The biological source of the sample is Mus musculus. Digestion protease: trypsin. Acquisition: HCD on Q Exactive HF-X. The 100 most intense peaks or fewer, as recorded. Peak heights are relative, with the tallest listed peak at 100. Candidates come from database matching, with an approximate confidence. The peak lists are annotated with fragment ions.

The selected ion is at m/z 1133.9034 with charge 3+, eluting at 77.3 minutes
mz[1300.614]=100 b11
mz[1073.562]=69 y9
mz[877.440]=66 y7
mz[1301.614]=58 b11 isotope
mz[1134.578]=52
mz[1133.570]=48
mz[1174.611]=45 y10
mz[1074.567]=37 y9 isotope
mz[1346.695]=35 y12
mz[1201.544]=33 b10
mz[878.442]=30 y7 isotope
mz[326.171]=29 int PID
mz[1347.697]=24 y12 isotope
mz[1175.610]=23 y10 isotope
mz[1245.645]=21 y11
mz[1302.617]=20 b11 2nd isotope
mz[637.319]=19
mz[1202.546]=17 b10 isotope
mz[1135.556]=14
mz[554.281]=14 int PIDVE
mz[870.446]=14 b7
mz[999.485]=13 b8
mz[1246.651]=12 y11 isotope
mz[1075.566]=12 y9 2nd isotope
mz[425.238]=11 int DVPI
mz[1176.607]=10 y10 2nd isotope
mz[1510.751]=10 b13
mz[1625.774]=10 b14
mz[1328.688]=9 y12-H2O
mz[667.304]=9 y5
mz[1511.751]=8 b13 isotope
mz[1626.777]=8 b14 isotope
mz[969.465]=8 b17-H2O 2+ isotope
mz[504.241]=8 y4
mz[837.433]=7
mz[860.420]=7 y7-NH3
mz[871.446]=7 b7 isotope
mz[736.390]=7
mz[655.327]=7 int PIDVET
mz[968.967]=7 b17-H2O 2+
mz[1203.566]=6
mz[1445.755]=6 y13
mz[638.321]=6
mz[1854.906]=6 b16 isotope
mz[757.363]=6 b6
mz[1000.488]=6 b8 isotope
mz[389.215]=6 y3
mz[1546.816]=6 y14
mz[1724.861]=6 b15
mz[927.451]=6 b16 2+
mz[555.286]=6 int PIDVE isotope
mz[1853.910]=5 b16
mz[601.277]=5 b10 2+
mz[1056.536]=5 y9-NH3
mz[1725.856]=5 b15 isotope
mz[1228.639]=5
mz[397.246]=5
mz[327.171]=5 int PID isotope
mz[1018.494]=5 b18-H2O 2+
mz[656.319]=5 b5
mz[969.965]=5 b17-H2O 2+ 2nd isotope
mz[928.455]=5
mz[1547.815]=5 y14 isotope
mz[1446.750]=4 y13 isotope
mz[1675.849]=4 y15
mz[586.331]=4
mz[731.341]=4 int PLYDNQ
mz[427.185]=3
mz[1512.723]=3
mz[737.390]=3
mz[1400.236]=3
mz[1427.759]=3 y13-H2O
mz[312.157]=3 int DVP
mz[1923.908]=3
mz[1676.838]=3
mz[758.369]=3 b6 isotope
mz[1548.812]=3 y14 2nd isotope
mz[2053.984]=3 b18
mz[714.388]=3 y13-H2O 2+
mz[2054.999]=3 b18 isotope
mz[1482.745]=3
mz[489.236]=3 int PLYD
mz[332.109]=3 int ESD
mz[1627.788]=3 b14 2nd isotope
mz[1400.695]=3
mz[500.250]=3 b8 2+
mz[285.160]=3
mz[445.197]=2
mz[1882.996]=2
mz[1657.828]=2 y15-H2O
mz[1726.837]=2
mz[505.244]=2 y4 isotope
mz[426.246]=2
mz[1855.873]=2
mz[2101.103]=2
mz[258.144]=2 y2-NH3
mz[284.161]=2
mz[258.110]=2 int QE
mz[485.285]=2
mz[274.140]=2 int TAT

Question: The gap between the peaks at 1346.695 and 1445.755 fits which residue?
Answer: Observed difference: 99.060. Matching residue: valine (V). Residue mass: 99.068.

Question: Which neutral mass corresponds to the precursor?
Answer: M = (m/z − 1.00728) × 3 = 3398.688 Da.

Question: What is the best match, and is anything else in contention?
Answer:
  RQQENTIESDVPIDVETVTATPVPLYDNQK, 0.99

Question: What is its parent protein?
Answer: KAT8 regulatory NSL complex subunit 3 (Kansl3, A2RSY1), residues 66 to 95.

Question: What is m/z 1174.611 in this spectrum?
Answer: You are looking at y10 at m/z 1174.611, which corresponds to the last 10 residues (TPVPLYDNQK), charge 1+.

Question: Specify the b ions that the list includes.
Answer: b5, b6, b7, b8, b10, b11, b13, b14, b15, b16 and b18.

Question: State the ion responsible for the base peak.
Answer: Ion: b11. m/z: 1300.614. Corresponds to the first 11 residues (RQQENTIESDV), charge 1+.